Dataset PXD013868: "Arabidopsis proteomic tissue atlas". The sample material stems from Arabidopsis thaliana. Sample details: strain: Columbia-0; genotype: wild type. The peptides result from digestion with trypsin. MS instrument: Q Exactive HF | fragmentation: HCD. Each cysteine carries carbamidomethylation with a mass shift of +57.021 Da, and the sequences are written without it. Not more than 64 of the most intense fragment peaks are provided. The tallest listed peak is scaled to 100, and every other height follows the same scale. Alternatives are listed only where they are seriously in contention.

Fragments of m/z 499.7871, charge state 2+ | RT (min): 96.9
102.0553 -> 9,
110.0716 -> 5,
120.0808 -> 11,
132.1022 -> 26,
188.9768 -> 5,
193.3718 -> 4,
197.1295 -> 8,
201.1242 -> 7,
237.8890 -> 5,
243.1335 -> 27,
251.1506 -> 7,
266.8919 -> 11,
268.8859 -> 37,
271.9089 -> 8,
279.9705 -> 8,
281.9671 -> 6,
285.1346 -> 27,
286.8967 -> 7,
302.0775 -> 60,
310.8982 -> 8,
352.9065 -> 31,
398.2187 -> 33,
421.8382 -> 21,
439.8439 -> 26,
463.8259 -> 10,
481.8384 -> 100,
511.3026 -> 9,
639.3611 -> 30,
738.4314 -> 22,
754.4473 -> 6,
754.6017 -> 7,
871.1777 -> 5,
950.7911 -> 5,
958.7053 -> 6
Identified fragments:
immonium E 102.0553
immonium H 110.0716
immonium F 120.0808
y1 132.1022
y2-H2O 243.1335
b2 285.1346
b3 398.2187
b4 511.3026
b5 639.3611
b6 738.4314
Best hit: FHLIQVEL, almost certain, 99%
Molecular formula: C48H75N11O12
Theoretical neutral mass: 997.5597 Da
Observed mass: 997.560 Da
Order not fixed by the main ion series: F1-H2